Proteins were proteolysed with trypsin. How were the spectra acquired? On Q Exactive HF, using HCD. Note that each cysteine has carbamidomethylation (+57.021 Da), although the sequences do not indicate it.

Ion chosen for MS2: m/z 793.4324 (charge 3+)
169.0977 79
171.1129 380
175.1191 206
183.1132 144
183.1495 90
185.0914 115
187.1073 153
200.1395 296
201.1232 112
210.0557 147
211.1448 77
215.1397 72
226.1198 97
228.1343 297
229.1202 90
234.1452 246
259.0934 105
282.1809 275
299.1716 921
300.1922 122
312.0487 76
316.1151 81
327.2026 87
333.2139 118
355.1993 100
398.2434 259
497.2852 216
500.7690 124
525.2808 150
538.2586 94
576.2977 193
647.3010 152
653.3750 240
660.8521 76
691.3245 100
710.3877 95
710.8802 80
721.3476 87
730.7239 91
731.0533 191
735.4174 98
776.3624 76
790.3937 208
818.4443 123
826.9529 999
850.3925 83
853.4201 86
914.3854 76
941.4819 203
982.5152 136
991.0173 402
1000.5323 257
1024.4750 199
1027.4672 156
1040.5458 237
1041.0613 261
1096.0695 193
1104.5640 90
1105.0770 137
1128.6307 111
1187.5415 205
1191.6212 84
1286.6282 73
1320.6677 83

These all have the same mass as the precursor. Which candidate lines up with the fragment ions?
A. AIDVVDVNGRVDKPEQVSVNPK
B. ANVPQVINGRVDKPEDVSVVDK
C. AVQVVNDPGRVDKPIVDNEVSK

Option C: AVQVVNDPGRVDKPIVDNEVSK. Count of matched b and y ions: 0 for A, 0 for B and 15 for C.

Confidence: almost certain, 99%
Fragment assignments: [(826.9529, "y15++"), (299.1716, "b3"), (991.0173, "y18++"), (171.1129, "b2"), (228.1343, "int. VQ"), (200.1395, "int. VQ-CO"), (398.2434, "b4"), (1000.5323, "y9"), (234.1452, "y2"), (653.3750, "int. PGRVDK"), (1040.5458, "y19++"), (790.3937, "y7"), (941.4819, "y17++"), (1096.0695, "y20-NH3++"), (576.2977, "y5"), (187.1073, "int. VS"), (525.2808, "int. PGRVD"), (982.5152, "y9-H2O"), (500.7690, "y9++"), (818.4443, "y15-NH3++"), (333.2139, "y3"), (201.1232, "int. EV-CO"), (1128.6307, "y10"), (691.3245, "y6"), (183.1495, "int. PI-CO"), (229.1202, "int. EV"), (327.2026, "int. VQV"), (169.0977, "int. VS-H2O"), (211.1448, "int. PI")]